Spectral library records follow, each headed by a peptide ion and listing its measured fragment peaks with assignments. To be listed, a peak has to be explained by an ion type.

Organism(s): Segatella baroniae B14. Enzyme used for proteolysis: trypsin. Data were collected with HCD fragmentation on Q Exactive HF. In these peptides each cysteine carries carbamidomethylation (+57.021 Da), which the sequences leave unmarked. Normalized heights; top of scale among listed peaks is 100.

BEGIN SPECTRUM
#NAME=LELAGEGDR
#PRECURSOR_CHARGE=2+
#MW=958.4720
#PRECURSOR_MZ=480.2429
ProductMz abundance       Ion
   84.045         2 imm. E-H2O
   86.097       100  imm. L/I
  102.055         8    imm. E
  112.087         1 imm. R-NH3
  129.066         1 AG internal
  157.134         8 LA-CO internal
  158.092         3    y1-NH3
  175.119        20        y1
  185.129         6 LA internal
  187.071         2 GE internal
  215.139        72        a2
  225.122         1    b2-H2O
  242.150         1 LAG internal
  243.134        78        b2
  258.108         1 AGE internal
  273.120         1    y2-NH3
  296.160         1 ELA-H2O internal
  302.637         1      y6++
  314.171         2 ELA internal
  330.141         3    y3-NH3
  347.167        15        y3
  356.218        10        b3
  359.180         1      y7++
  371.193         1 ELAG internal
  476.211         5        y4
  515.220         1    y5-H2O
  516.205         3    y5-NH3
  533.231        51        y5
  586.260         1    y6-H2O
  587.245         2    y6-NH3
  604.269        63        y6
  699.345         1    y7-H2O
  700.328         2    y7-NH3
  717.353        74        y7
  828.384         3    y8-H2O
  846.394        11        y8
END SPECTRUM
Confidence: secure, 99%

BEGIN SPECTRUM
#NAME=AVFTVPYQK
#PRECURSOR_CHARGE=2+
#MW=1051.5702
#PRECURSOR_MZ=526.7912
ProductMz abundance       Ion
   74.061        13    imm. T
   84.045        17 imm. Q-NH3
   84.081        55 imm. K-NH3
  101.071        10    imm. Q
  120.081        88    imm. F
  129.102        74    y1-H2O
  130.086        28    y1-NH3
  136.076        89    imm. Y
  143.118        89        a2
  147.112        43        y1
  171.113        35        b2
  257.160        11    y2-H2O
  258.144        14    y2-NH3
  275.171        15        y2
  389.182        22 PYQ internal
  535.287       100        y4
  634.355        21        y5
  735.403        16        y6
  882.475        19        y7
END SPECTRUM
Confidence: secure, 99%